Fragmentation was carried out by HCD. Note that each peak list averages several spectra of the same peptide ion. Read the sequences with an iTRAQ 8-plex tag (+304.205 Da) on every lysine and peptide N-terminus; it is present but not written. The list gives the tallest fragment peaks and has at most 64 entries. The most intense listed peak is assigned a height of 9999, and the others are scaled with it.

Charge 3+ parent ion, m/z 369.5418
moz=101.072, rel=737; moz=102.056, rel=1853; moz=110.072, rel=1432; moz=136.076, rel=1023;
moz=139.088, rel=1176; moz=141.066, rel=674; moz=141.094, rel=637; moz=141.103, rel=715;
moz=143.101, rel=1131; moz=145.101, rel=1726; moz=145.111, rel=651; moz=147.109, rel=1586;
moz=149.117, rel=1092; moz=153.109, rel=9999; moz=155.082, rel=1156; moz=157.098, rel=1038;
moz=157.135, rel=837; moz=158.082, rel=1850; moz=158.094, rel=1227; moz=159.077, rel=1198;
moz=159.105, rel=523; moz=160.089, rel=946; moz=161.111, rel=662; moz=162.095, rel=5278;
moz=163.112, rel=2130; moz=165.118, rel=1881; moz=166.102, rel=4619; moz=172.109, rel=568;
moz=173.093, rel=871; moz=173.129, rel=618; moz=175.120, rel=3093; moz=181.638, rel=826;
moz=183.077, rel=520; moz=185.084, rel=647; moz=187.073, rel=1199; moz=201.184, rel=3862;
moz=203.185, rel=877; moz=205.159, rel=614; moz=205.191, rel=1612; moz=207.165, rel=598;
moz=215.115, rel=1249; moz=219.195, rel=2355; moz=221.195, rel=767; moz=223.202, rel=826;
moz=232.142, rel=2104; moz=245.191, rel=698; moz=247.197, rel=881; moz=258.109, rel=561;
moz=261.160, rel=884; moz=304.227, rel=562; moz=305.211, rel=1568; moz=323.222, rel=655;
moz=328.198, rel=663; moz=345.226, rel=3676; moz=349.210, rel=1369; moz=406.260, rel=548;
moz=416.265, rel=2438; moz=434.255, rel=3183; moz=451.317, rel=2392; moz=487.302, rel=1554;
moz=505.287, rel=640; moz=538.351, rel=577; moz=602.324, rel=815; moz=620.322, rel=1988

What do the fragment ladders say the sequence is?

At charge 3+, a precursor m/z of 369.5418 gives a neutral mass of 1105.604 Da.

The y series is read from the C-terminus and starts from water plus a proton (19.018):
y1 175.120: +156.102 = R
y2 232.142: +57.022 = G
y3 345.226: +113.084 = L/I
y4 416.265: +71.039 = A
y5 487.302: +71.037 = A
y6 602.324: +115.022 = D
Step from the final y ion to the whole peptide (MH+): 504.29 = a gap that could be A + E, or C + P, after taking off the terminal +304.21

Here is the b series, read from the N-terminus and starting from a proton (1.007):
b1 434.255: +433.248 = E with the terminal +304.21
b? 620.322: +186.067 = a gap that could be W, or A + D, or E + G

The complement of y 602.324 lies 71.04 from b 434.255: A

The spectrum is assigned to EADAALGR, calculated mass 1105.603 Da. The mass differences alone cannot distinguish L from I.

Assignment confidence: 0.99
Peak assignments: y3 345.226, b1 434.255, y1 175.120, y4 416.265, y2 232.142, b3 620.322, immonium E 102.056, intact tag 305.211, y5 487.302, y2-NH3 215.115, y1-NH3 158.094, y6 602.324, y3-NH3 328.198, int(ADA) 258.109, a1 406.260